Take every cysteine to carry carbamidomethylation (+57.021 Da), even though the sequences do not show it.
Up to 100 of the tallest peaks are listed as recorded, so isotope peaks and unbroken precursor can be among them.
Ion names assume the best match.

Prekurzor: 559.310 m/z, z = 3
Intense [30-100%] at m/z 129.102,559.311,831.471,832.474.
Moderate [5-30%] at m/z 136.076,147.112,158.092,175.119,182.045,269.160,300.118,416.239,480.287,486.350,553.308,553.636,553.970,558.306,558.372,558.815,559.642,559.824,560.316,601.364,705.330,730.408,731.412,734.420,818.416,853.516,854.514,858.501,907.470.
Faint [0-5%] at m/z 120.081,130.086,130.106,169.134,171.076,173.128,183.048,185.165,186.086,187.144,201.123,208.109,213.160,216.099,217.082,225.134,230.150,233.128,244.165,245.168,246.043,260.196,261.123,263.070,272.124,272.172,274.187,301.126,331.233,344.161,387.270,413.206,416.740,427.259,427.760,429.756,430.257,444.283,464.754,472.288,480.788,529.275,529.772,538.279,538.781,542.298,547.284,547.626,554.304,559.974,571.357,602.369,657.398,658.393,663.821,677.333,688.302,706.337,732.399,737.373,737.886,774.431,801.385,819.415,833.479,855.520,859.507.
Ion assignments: imm. Y at 136.076, y1-NH3 at 158.092, y1 at 175.119, y2 at 274.187, b5-H2O²⁺ at 344.161, y3 at 387.270, y7²⁺ at 429.756, y7²⁺ M+1 at 430.257, b7-H2O²⁺ at 464.754, b8-H2O²⁺ at 529.275, b8-NH3²⁺ at 529.772, b8²⁺ at 538.279, b8²⁺ M+1 at 538.781, y9-NH3²⁺ at 542.298, precursor-H2O³⁺ at 553.308, precursor-NH3³⁺ at 553.636, precursor-NH3³⁺ M+1 at 553.970, precursor-NH3³⁺ M+2 at 554.304, precursor³⁺ at 559.311, precursor³⁺ M+1 at 559.642, precursor³⁺ M+2 at 559.974, y5 at 601.364, y5 M+1 at 602.369, a5 at 677.333, b5-NH3 at 688.302, b5 at 705.330, b5 M+1 at 706.337, y6 at 730.408, y6 M+1 at 731.412, y12²⁺ at 774.431, b6-NH3 at 801.385, b6 at 818.416, b6 M+1 at 819.415, y7 at 858.501, y7 M+1 at 859.507
Assignment: QYRQELKEDVIVR (99%)
Modifications: none
Molecular formula: C73H122N22O23
Calculated mass: 1674.9053 Da
Intensity explained: 39%
Bond coverage: 8 of 12
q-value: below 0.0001
Protein's organism: Nasonia vitripennis
Stretches of unproven order: Y2-E5, D9-V10
Probable second peptide in the scan: GTKPYVSLPR/2 at m/z 559.32, with y2 at 272.172, y4 at 472.288, b5 at 547.284, y5 at 571.357, y6 at 734.420, y7 at 831.471

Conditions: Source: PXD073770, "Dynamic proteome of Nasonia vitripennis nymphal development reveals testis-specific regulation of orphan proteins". Sample source (organism): Nasonia vitripennis. Cleavage enzyme: trypsin. Analysis was carried out on Q Exactive HF.